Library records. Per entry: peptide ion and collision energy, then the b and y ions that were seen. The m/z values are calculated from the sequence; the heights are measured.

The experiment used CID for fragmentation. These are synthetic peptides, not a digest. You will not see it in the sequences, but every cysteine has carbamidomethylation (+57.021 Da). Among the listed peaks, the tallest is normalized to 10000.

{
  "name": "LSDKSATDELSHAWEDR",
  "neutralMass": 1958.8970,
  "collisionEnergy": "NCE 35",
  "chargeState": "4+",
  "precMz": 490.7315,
  "peaks": [[175.119,147,"y1"],[201.123,423,"b2"],[210.098,10,"y3(2+)"],[266.142,18,"b5(2+)"],[290.146,240,"y2"],[301.661,65,"b6(2+)"],[303.138,28,"y4(2+)"],[316.150,89,"b3"],[338.498,260,"y8(3+)"],[338.656,260,"y5(2+)"],[352.185,167,"b7(2+)"],[381.512,45,"y9(3+)"],[407.186,202,"y6(2+)"],[409.698,393,"b8(2+)"],[419.188,246,"y3"],[419.855,415,"y10(3+)"],[428.874,206,"b12(3+)"],[444.245,141,"b4"],[450.702,967,"y7(2+)"],[452.553,289,"b13(3+)"],[453.537,481,"y11(3+)"],[474.219,756,"b9(2+)"],[477.216,457,"y12(3+)"],[506.227,60,"y13(3+)"],[507.244,1021,"y8(2+)"],[514.579,92,"b14(3+)"],[530.761,107,"b10(2+)"],[531.277,72,"b5"],[548.925,526,"y14(3+)"],[557.593,127,"b15(3+)"],[571.765,1242,"y9(2+)"],[574.278,169,"b11(2+)"],[587.268,5430,"y15(3+)"],[602.314,290,"b6"],[605.268,539,"y4"],[616.278,10000,"y16(3+)"],[629.278,2330,"y10(2+)"],[642.807,154,"b12(2+)"],[676.305,249,"y5"],[678.326,218,"b13(2+)"],[679.802,390,"y11(2+)"],[703.362,163,"b7"],[715.321,160,"y12(2+)"],[758.837,627,"y13(2+)"],[771.365,148,"b14(2+)"],[813.364,68,"y6"],[818.389,89,"b8"],[822.884,64,"y14(2+)"],[835.886,19,"b15(2+)"],[880.398,36,"y15(2+)"],[893.400,18,"b16(2+)"],[900.396,39,"y7"],[947.432,65,"b9"],[1013.480,4,"y8"],[1142.522,3,"y9"],[1147.548,2,"b11"],[1284.607,2,"b12"]]
}

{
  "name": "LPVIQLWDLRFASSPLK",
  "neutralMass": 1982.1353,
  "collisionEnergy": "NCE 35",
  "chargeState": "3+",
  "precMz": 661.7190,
  "peaks": [[211.144,238,"b2"],[260.197,33,"y2"],[266.160,24,"y5(2+)"],[310.213,684,"b3"],[357.250,556,"y3"],[375.213,70,"y7(2+)"],[423.297,313,"b4"],[444.282,216,"y4"],[453.264,235,"y8(2+)"],[509.806,10000,"y9(2+)"],[531.314,328,"y5"],[551.355,742,"b5"],[567.319,793,"y10(2+)"],[602.351,297,"y6"],[617.869,765,"b10(2+)"],[664.439,73,"b6"],[691.403,171,"b11(2+)"],[716.901,1891,"y12(2+)"],[749.419,332,"y7"],[770.438,345,"b13(2+)"],[780.930,4312,"y13(2+)"],[813.954,341,"b14(2+)"],[850.519,381,"b7"],[862.480,1124,"b15(2+)"],[887.007,6392,"y15(2+)"],[905.520,163,"y8"],[919.022,836,"b16(2+)"],[935.533,1958,"y16(2+)"],[965.545,2443,"b8"],[1018.604,168,"y9"],[1078.630,105,"b9"],[1133.631,79,"y10"],[1234.731,24,"b10"],[1319.711,48,"y11"],[1381.799,9,"b11"],[1432.795,22,"y12"],[1452.836,20,"b12"],[1539.868,20,"b13"],[1626.900,22,"b14"]]
}

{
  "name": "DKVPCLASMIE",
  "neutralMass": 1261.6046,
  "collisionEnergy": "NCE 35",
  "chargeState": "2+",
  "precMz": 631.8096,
  "peaks": [[244.129,1061,"b2"],[261.145,1626,"y2"],[343.198,2571,"b3"],[357.186,117,"b6(2+)"],[392.185,874,"y3"],[436.221,35,"b8(2+)"],[440.250,221,"b4"],[479.217,1737,"y4"],[501.741,1102,"b9(2+)"],[550.254,1721,"y5"],[558.283,10000,"b10(2+)"],[574.296,401,"y10(2+)"],[600.281,919,"b5"],[663.338,551,"y6"],[713.365,2432,"b6"],[784.402,3604,"b7"],[823.369,389,"y7"],[871.434,1458,"b8"],[920.422,6616,"y8"],[1002.475,2800,"b9"],[1019.490,2048,"y9"],[1115.559,2666,"b10"],[1147.585,8,"y10"]]
}

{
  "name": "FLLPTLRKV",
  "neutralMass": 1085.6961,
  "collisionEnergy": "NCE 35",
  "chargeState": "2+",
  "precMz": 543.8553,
  "peaks": [[246.181,252,"y2"],[258.187,17,"y4(2+)"],[261.160,4749,"b2"],[308.711,62,"y5(2+)"],[357.237,1914,"y6(2+)"],[374.244,1205,"b3"],[402.282,212,"y3"],[413.779,5425,"y7(2+)"],[421.268,43,"b7(2+)"],[470.321,446,"y8(2+)"],[471.297,215,"b4"],[485.316,748,"b8(2+)"],[515.366,1078,"y4"],[572.344,23,"b5"],[616.414,410,"y5"],[685.428,121,"b6"],[713.467,10000,"y6"],[826.551,1428,"y7"],[841.529,242,"b7"],[939.635,17,"y8"],[969.624,68,"b8"]]
}

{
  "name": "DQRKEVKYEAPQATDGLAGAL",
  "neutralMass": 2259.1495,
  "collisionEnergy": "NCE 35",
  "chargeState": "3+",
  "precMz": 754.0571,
  "peaks": [[244.093,354,"b2"],[260.160,240,"y3"],[264.648,65,"b4(2+)"],[329.169,285,"b5(2+)"],[331.198,533,"y4"],[400.194,132,"b3"],[442.751,664,"b7(2+)"],[444.282,88,"y5"],[501.303,998,"y6"],[524.283,466,"b8(2+)"],[528.289,125,"b4"],[588.804,780,"b9(2+)"],[616.330,767,"y7"],[624.323,2152,"b10(2+)"],[657.331,1278,"b5"],[672.849,1502,"b11(2+)"],[717.378,3373,"y8"],[736.878,4980,"b12(2+)"],[756.400,73,"b6"],[772.397,1446,"b13(2+)"],[788.415,581,"y9"],[802.420,830,"y16(2+)"],[822.921,1051,"b14(2+)"],[866.941,340,"y17(2+)"],[880.434,3701,"b15(2+)"],[884.495,611,"b7"],[916.473,434,"y10"],[930.989,5291,"y18(2+)"],[965.487,8628,"b17(2+)"],[1001.005,10000,"b18(2+)"],[1009.039,1734,"y19(2+)"],[1013.526,997,"y11"],[1029.516,6580,"b19(2+)"],[1047.558,192,"b8"],[1065.035,2609,"b20(2+)"],[1073.069,129,"y20(2+)"],[1084.563,370,"y12"],[1247.638,263,"b10"],[1376.669,98,"y14"],[1472.749,43,"b12"]]
}

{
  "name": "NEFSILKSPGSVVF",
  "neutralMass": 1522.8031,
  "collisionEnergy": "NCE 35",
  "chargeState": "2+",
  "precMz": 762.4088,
  "peaks": [[244.093,389,"b2"],[265.155,941,"y2"],[364.223,89,"y3"],[391.161,1399,"b3"],[451.255,100,"y4"],[460.248,1068,"b8(2+)"],[467.274,9,"y9(2+)"],[478.193,645,"b4"],[508.277,269,"y5"],[508.774,269,"b9(2+)"],[523.816,17,"y10(2+)"],[537.285,114,"b10(2+)"],[567.332,241,"y11(2+)"],[580.801,432,"b11(2+)"],[591.277,1209,"b5"],[605.329,5264,"y6"],[630.335,6841,"b12(2+)"],[640.866,400,"y12(2+)"],[679.869,10000,"b13(2+)"],[692.361,3198,"y7"],[704.361,3455,"b6"],[705.387,1039,"y13(2+)"],[820.456,5317,"y8"],[832.456,1736,"b7"],[919.488,5195,"b8"],[933.540,5762,"y9"],[1016.541,454,"b9"],[1046.625,1110,"y10"],[1073.563,352,"b10"],[1133.656,1726,"y11"],[1160.595,814,"b11"],[1259.663,3962,"b12"],[1280.725,983,"y12"],[1358.731,129,"b13"]]
}

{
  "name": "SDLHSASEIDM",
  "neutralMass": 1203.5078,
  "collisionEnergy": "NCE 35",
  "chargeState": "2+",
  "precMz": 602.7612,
  "peaks": [[203.066,62,"b2"],[265.085,4106,"y2"],[306.143,13,"b6(2+)"],[316.150,72,"b3"],[378.169,812,"y3"],[414.180,180,"b8(2+)"],[445.190,179,"y8(2+)"],[453.209,443,"b4"],[470.722,876,"b9(2+)"],[501.732,222,"y9(2+)"],[507.212,180,"y4"],[528.236,7866,"b10(2+)"],[540.241,878,"b5"],[559.245,196,"y10(2+)"],[594.244,10000,"y5"],[611.278,925,"b6"],[665.281,35,"y6"],[698.310,499,"b7"],[752.313,672,"y7"],[827.353,1991,"b8"],[889.372,171,"y8"],[940.437,8071,"b9"],[1002.456,108,"y9"],[1055.464,3442,"b10"]]
}